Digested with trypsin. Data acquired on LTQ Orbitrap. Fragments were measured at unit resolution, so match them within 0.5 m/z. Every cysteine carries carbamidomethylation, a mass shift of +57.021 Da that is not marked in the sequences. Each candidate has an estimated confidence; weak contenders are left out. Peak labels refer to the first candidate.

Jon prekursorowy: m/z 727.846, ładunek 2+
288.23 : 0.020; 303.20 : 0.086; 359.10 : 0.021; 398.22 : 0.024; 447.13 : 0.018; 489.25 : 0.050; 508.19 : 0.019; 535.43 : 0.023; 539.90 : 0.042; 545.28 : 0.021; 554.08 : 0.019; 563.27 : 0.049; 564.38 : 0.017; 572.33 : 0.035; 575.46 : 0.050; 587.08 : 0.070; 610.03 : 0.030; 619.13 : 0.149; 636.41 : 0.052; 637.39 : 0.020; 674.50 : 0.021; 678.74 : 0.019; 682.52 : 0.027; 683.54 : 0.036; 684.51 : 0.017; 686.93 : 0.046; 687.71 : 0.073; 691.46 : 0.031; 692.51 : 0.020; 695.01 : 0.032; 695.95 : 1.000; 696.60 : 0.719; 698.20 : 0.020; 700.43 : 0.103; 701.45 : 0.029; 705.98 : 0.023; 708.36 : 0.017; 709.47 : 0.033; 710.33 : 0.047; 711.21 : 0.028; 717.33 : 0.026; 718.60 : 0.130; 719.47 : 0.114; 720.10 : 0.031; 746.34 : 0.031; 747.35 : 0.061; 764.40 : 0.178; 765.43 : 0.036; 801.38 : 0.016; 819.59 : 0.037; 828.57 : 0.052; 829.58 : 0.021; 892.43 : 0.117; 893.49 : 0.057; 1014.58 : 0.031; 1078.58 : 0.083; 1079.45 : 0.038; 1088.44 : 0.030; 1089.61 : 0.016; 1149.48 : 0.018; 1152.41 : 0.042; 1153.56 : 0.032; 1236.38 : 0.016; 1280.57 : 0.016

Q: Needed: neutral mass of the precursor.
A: Result 1453.677 Da; calc: (m/z − 1.00728) × 2.

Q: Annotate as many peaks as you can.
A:
303.20 → y_2
359.10 → b_4-H2O
489.25 → y_4
535.43 → a_5
539.90 → y_8 2+
545.28 → b_5-H2O
563.27 → b_5
564.38 → b_5 M+1
575.46 → y_9 2+
619.13 → y_10 2+ or y_5-NH3
636.41 → y_5
637.39 → y_5 M+1
691.46 → b_6
718.60 → prec-H2O 2+
746.34 → y_6-H2O
747.35 → y_6-NH3
764.40 → y_6
765.43 → y_6 M+1
801.38 → b_7-H2O
819.59 → b_7
892.43 → y_7
893.49 → y_7 M+1
1078.58 → y_8
1079.45 → y_8 M+1
1152.41 → b_10
1153.56 → b_10 M+1
1280.57 → b_11

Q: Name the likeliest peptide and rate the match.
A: AFSAWKQM[+15.9949]GEQR (almost certain)

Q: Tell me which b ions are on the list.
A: b5, b6, b7, b10 and b11.

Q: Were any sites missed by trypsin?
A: 1; cleavage was missed after K6.

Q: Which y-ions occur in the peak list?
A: y2, y4, y5, y6, y7, y8 and y9.

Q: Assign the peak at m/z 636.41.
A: The peak at m/z 636.41 is assigned to y_5, which represents the last 5 residues (MGEQR), charge 1+.